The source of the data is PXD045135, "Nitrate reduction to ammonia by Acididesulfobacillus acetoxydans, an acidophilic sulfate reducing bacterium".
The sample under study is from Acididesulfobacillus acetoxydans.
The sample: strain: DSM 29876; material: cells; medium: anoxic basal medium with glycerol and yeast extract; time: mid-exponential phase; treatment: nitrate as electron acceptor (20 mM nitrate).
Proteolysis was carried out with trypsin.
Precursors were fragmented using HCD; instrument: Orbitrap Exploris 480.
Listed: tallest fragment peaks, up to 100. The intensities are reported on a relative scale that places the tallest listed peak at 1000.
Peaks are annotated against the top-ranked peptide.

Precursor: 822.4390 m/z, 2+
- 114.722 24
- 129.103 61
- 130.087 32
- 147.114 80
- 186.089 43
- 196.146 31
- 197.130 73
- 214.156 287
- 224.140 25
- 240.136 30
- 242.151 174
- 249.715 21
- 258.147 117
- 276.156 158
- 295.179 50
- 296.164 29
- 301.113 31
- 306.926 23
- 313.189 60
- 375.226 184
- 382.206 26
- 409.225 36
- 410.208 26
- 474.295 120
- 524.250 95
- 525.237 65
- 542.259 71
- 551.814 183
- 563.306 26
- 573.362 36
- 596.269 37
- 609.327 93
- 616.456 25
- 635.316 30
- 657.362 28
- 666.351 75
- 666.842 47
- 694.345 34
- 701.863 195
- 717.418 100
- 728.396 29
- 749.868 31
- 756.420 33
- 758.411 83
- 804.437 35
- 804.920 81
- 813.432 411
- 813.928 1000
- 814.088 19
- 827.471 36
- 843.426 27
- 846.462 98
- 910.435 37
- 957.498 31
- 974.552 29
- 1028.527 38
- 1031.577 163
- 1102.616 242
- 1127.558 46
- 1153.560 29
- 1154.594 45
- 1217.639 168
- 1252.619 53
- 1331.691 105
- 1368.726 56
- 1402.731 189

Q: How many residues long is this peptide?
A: It contains 16 residues.

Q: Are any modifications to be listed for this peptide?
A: Modified: yes (deamidation on N5).

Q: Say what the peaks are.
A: 147.11 -> y1 +K | 276.16 -> y2 +E | 375.23 -> y3 +V | 474.30 -> y4 +V | 573.36 -> y5 +V | 717.42 -> y7 +GS | 846.46 -> y8 +E | 974.55 -> y9 +K | 1031.58 -> y10 +G | 1102.62 -> y11 +A | 551.81 -> y11²⁺ | 1217.64 -> y12 +N(+0.98) | 609.33 -> y12²⁺ | 1331.69 -> y13 +N | 666.35 -> y13²⁺ | 1402.73 -> y14 +A | 701.86 -> y14²⁺ | 758.41 -> y15²⁺ +I | 242.15 -> b2 +QI | 313.19 -> b3 +A | 542.26 -> b5 +NN(+0.98) | 1368.73 -> b14 | 129.10 -> y1-H2O | 130.09 -> y1-NH3 | 258.15 -> y2-H2O | 224.14 -> b2-H2O | 295.18 -> b3-H2O | 296.16 -> b3-NH3 | 409.23 -> b4-H2O | 410.21 -> b4-NH3 | 524.25 -> b5-H2O | 525.24 -> b5-NH3 | 596.27 -> b6-NH3 | 910.44 -> b9-NH3 | 1153.56 -> b12-NH3 | 1252.62 -> b13-NH3 | 214.16 -> a2 | 813.43 -> precursor-H2O²⁺ | 813.93 -> precursor-NH3²⁺ | 186.09 -> internal AN

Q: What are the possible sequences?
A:
- QIANN(+0.98)AGKEGSVVVEK [0.99]

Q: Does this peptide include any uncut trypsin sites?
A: Yes: after K8 (1 in all).

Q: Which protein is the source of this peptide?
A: Chaperonin GroEL (groEL, A0A8S0XW11), residues 450 to 465.

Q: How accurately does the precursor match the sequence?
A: A theoretical m/z of 822.4336 puts the error at +6.6 ppm.